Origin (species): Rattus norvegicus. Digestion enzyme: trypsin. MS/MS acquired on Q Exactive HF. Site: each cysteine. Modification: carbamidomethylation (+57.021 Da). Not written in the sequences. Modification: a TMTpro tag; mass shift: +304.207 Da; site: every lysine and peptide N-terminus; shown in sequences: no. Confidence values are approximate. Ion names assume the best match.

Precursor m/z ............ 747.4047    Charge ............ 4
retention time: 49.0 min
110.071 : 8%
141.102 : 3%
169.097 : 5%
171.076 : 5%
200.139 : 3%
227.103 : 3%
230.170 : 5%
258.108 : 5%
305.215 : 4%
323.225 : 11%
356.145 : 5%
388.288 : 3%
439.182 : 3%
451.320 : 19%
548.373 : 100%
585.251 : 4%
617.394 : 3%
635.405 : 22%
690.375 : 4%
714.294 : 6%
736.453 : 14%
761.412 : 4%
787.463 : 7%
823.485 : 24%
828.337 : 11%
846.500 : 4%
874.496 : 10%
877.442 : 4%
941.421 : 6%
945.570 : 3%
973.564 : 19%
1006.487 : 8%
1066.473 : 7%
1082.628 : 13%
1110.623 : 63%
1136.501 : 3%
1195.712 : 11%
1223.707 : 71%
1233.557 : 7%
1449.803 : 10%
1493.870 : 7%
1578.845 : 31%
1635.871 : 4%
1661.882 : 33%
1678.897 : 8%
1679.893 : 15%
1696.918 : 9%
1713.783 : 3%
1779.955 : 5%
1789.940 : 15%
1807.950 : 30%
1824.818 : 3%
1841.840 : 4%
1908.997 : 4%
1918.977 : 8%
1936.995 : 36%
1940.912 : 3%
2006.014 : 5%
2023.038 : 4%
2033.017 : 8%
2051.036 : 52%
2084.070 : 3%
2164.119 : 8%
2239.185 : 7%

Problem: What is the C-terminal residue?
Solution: K = lysine.

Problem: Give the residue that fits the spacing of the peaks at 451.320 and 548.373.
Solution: Spacing 97.053 -> proline (P), residue mass 97.053.

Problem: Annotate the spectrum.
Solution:
451.320: y1+ +K
548.373: y2+ +P
635.405: y3+ +S
736.453: y4+ +T
823.485: y5+ +S
761.412: b5+
874.496: b6+ +L
973.564: b7+ +V
1110.623: b8+ +H
1223.707: b9+ +I
1449.803: b11+ +PE
1578.845: b12+ +E
1679.893: b13+ +T
1807.950: b14+ +Q
1936.995: b15+ +E
2051.036: b16+ +N
2164.119: b17+ +I
617.394: y3-H2O+
1661.882: b13-H2O+
1789.940: b14-H2O+
1918.977: b15-H2O+
2033.017: b16-H2O+
846.500: a6+
945.570: a7+
1082.628: a8+
1195.712: a9+
1779.955: a14+
1908.997: a15+
2023.038: a16+
227.103: internal PE
258.108: internal QE
356.145: internal PEE
585.251: internal PEETQ
714.294: internal PEETQE
110.071: immonium H
305.215: tag ion

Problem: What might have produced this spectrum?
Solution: PGSSQLVHIPEETQENISTSPK
Reliability: almost certain, 99%

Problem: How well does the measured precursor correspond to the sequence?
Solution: m/z (calc) = 747.4049; error = -0.2 ppm.